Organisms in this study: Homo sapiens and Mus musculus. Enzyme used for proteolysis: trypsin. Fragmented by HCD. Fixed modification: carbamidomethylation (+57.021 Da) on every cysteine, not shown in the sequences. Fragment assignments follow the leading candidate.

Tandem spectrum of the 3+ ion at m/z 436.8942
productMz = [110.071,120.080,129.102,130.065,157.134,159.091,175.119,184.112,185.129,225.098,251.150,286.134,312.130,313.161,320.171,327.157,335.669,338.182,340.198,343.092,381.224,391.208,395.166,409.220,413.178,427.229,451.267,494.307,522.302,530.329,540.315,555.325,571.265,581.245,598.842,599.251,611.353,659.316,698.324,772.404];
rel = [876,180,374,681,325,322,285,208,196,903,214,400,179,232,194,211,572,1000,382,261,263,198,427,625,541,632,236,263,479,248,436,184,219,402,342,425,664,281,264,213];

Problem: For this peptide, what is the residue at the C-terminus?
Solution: A (alanine).

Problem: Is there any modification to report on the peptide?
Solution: None.

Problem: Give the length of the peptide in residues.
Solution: Peptide length = 12 residues.

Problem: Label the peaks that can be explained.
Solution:
LSH internal 338.182
SH internal 225.098
imm(H) 110.071
y6 611.353
y4 427.229
y4-H2O 409.220
b4 413.178
y5-H2O 522.302
y5 540.315
b4-H2O 395.166
b5 599.251
b5-H2O 581.245
y3 340.198
imm(W) 159.091
b6 698.324
LSHI internal 451.267
a5 571.265
HI internal 251.150
y2-H2O 185.129
LSH-H2O internal 320.171
b3 312.130

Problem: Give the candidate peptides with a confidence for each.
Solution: SSHTWVALSHIA, confident, 99%

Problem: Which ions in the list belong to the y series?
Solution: y3, y4, y5 and y6.

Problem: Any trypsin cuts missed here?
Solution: The peptide contains none.